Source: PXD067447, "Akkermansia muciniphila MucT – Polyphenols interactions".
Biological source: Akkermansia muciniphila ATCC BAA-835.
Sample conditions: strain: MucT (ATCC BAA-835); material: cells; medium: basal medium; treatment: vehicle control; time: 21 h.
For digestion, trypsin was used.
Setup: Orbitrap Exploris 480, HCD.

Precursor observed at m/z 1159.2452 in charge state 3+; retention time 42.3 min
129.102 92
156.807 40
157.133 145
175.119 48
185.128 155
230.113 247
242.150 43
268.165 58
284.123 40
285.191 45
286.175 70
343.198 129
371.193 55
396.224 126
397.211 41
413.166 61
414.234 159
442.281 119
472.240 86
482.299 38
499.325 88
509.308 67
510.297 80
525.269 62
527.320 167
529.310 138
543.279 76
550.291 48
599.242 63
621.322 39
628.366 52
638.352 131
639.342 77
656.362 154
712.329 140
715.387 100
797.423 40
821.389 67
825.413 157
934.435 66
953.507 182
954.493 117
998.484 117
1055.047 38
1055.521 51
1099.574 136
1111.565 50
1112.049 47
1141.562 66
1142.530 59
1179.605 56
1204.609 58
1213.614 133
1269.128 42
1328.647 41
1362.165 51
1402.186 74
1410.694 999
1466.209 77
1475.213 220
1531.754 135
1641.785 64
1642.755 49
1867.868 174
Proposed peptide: ALTQLEPGEEWLLKPEPSEDNPC[+71.0371]LWSPGIR
Match confidence: 0.70
Measured neutral mass: 3474.714 Da
Peak identities:
175.12  y1
442.28  y4
529.31  y5
715.39  y6
1099.57  y9
550.29  y9(2+)
1213.61  y10
1328.65  y11
1641.79  y14
821.39  y14(2+)
1867.87  y16
934.44  y16(2+)
998.48  y17(2+)
1111.57  y19(2+)
1204.61  y20(2+)
1269.13  y21(2+)
1362.17  y23(2+)
1410.69  y24(2+)
1475.21  y25(2+)
1531.75  y26(2+)
185.13  b2
286.18  b3
414.23  b4
527.32  b5
656.36  b6
1402.19  y24-NH3(2+)
1466.21  y25-H2O(2+)
268.17  b3-H2O
396.22  b4-H2O
397.21  b4-NH3
509.31  b5-H2O
510.30  b5-NH3
638.35  b6-H2O
639.34  b6-NH3
157.13  a2
499.33  a5
628.37  a6
230.11  internal-TQ
242.15  internal-QL
284.12  internal-EPG
343.20  internal-LTQ
371.19  internal-QLE
413.17  internal-EPGE
472.24  internal-TQLE
712.33  internal-PGEEWL